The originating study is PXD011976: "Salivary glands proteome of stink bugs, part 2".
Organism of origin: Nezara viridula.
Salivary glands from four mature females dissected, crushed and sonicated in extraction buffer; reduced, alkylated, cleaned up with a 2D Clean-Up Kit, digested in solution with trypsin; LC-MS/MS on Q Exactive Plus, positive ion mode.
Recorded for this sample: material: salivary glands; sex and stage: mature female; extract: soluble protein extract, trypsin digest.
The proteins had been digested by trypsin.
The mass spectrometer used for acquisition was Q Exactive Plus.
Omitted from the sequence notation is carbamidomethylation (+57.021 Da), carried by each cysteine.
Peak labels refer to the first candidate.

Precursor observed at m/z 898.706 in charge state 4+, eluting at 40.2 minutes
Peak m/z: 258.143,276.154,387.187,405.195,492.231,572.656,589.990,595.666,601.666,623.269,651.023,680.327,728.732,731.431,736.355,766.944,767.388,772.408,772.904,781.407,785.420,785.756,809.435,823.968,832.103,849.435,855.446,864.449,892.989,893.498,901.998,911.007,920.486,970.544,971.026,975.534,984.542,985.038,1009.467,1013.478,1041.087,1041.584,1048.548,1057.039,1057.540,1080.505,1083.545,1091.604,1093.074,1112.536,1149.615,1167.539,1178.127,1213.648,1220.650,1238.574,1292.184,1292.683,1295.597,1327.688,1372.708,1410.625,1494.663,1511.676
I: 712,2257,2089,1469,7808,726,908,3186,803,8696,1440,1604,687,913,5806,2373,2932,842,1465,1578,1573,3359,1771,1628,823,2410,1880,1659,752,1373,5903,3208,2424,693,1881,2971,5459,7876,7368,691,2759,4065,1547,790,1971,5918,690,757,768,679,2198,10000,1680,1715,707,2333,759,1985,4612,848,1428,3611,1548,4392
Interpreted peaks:
- y2-H2O+, 258.143
- y2+, 276.154
- y3-H2O+, 387.187
- y3+, 405.195
- y4+, 492.231
- y5+, 623.269
- b14++, 731.431
- y6+, 736.355
- b15++, 766.944
- b23+++, 785.420
- b23+++ isotope, 785.756
- b16++, 823.968
- y7+, 849.435
- b18-H2O++, 901.998
- b18++, 911.007
- b19-H2O++, 975.534
- b19++, 984.542
- b19++ isotope, 985.038
- y8+, 1009.467
- b20++, 1041.087
- b20++ isotope, 1041.584
- y9+, 1080.505
- b21++, 1091.604
- y10+, 1167.539
- y11+, 1238.574
- b26++, 1292.184
- b26++ isotope, 1292.683
- y12+, 1295.597
- y13+, 1410.625
- y14-NH3+, 1494.663
- y14+, 1511.676
Plausible peptides: {"LKPAFIKPHGTVTAANSSFLTDGASACLIMSEEK": 0.99}
Cleavages seen: 18 of 33
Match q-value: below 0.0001
Order not fixed by the main ion series: L1-A14, E33-K34